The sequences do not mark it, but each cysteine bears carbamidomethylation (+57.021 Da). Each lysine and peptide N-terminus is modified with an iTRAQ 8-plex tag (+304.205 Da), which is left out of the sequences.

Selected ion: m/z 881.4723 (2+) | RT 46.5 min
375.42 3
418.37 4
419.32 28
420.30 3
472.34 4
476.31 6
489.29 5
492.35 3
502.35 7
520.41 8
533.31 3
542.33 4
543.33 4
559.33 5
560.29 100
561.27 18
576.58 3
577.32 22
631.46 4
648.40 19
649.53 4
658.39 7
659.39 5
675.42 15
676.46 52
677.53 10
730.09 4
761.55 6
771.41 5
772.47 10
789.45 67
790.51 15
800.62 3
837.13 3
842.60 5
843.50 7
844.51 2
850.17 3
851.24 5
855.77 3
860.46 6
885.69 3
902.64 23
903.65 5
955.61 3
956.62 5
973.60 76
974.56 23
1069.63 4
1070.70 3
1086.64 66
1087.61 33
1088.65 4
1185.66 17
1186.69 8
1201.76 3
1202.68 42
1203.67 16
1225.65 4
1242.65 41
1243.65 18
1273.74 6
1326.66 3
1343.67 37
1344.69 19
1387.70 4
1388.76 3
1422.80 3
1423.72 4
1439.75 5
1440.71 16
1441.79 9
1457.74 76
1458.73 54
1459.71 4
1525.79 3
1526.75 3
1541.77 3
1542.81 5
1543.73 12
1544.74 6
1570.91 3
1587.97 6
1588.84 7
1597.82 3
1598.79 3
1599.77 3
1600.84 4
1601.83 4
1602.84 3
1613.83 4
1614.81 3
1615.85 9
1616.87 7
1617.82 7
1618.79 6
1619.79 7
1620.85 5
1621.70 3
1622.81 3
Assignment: NTGVILANDANAER
Confidence: 0.99
Next best: -
Modified residues: only the fixed ones | Monoisotopic mass: 1760.9324 Da | Precursor error: -1.3 ppm | Share of listed intensity explained: 66% | Cleavages seen: 10 of 13 | Neutral mass: 1760.930 Da
Interpreted peaks: 419.32: b1, 420.30: b1 13C, 489.29: y4, 492.35: a2, 502.35: b2-18, 520.41: b2, 542.33: y5-18, 543.33: y5-17, 559.33: b3-18, 560.29: y5, 561.27: y5 13C, 577.32: b3, 648.40: a4, 675.42: y6, 676.46: b4, 677.53: b4 13C, 761.55: a5, 772.47: b5-17, 789.45: b5 or y7, 860.46: y8, 885.69: b6-17, 902.64: b6, 903.65: b6 13C, 955.61: b7-18, 956.62: b7-17, 973.60: b7 or y9, 1086.64: y10, 1185.66: y11, 1186.69: y11 13C, 1202.68: b9, 1203.67: b9 13C, 1225.65: y12-17, 1242.65: y12, 1243.65: y12 13C, 1273.74: b10, 1326.66: y13-17, 1343.67: y13, 1344.69: y13 13C, 1387.70: b11, 1388.76: b11 13C, 1440.71: b12-18, 1570.91: b13-17, 1587.97: b13, 1588.84: b13 13C

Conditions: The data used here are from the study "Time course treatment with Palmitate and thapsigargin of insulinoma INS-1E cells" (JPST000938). Origin (species): Rattus rattus. The sample: material: INS-1E insulinoma cells; strain: INS-1E. Enzyme: trypsin. Spectra from LTQ Orbitrap Velos, fragmentation method CID. Fragment m/z values are accurate only to about 0.5.